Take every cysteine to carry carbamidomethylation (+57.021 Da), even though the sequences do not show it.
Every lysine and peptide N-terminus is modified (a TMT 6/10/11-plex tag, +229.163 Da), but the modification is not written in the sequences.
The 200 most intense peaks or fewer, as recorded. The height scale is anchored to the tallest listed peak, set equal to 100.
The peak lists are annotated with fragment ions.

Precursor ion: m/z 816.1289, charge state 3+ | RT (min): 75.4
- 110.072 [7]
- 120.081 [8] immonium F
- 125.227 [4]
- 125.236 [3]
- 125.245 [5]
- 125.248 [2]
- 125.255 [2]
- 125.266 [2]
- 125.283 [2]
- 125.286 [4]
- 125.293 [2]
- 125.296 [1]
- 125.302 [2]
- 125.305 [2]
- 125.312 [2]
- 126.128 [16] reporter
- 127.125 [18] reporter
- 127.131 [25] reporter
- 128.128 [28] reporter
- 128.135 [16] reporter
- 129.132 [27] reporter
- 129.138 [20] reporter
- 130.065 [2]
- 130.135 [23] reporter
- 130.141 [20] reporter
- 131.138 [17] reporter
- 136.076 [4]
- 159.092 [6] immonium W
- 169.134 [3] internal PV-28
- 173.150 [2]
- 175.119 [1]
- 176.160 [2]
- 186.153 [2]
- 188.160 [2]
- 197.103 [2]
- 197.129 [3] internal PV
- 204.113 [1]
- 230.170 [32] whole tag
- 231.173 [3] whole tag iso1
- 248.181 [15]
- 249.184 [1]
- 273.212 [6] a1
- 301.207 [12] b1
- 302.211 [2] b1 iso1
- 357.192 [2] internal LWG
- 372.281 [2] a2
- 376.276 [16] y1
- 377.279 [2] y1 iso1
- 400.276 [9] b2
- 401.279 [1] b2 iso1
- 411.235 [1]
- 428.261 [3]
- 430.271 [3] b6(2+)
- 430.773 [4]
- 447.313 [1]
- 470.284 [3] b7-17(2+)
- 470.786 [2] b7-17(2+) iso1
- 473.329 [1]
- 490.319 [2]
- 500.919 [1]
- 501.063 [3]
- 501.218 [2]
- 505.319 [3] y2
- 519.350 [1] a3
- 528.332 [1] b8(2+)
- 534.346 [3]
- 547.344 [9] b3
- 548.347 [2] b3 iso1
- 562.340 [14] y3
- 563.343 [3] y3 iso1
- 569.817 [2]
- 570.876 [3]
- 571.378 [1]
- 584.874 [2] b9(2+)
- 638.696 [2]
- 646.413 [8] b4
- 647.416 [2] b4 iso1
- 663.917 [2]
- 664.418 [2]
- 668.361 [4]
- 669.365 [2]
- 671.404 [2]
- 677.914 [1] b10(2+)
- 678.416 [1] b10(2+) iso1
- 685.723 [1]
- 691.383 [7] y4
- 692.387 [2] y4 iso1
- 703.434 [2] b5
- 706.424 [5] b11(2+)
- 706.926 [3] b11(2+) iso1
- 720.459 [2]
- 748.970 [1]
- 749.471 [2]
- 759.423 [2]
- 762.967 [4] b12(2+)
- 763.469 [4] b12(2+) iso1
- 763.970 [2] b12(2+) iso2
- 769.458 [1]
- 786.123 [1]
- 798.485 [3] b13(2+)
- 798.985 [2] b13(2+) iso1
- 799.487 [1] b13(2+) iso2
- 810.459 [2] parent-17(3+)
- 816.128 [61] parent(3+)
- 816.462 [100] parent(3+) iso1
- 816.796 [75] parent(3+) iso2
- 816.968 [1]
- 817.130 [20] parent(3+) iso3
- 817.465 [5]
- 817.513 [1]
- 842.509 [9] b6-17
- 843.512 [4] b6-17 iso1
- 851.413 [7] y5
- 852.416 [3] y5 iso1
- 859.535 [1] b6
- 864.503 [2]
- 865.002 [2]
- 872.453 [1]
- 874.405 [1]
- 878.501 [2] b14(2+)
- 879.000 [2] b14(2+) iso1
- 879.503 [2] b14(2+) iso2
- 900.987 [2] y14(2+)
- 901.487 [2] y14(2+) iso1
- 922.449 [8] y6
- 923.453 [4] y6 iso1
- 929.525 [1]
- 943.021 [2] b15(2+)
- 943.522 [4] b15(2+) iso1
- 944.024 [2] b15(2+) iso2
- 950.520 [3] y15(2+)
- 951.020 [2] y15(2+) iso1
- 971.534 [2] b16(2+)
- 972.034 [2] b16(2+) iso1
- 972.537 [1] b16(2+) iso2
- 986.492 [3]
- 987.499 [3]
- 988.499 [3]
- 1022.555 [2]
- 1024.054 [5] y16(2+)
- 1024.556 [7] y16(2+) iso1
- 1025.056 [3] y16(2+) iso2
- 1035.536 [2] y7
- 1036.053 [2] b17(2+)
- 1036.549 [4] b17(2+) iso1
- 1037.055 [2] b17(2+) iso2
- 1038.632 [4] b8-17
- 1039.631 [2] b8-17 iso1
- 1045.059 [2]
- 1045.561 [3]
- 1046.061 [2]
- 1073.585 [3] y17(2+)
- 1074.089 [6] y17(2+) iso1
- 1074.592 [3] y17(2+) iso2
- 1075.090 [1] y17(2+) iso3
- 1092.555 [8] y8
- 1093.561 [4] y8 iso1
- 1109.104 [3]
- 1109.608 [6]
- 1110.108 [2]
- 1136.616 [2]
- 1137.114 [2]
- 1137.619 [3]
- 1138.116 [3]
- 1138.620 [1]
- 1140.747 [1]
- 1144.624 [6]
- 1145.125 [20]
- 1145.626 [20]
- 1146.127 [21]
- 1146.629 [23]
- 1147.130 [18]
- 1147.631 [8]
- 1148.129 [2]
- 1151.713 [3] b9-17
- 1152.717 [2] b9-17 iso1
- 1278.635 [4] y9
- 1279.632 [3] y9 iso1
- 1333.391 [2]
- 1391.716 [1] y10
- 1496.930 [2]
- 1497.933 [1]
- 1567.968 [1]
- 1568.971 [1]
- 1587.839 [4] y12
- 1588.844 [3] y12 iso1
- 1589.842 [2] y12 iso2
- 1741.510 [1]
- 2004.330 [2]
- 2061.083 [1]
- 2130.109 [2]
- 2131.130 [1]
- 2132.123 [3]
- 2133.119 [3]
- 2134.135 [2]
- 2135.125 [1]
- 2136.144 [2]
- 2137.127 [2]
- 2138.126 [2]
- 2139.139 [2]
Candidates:
#1 AVFVGRPVLWGLACEGEK (prob. 99%)
Formula: C107[13C]8H182N26[15N]2O28S; Monoisotopic mass: 2445.3608 Da; Precursor mass error: +1.7 ppm; Cleavages seen: 16 of 17; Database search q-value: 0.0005; Protein match: FMN hydroxy acid dehydrogenase domain-containing protein (A0A8C4ZFA0); Residues: 309-326; Protein's organism: Gadus morhua; Observed mass: 2445.365 Da; Order not fixed by the main ion series: P7-V8

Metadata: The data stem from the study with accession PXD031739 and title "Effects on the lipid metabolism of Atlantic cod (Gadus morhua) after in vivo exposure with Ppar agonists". Sample source (organism): Gadus morhua. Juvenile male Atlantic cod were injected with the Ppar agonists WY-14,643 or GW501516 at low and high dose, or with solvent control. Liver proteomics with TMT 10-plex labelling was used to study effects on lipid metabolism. Sample conditions: material: liver. The protease here was trypsin. Spectra were recorded on Q Exactive using HCD fragmentation.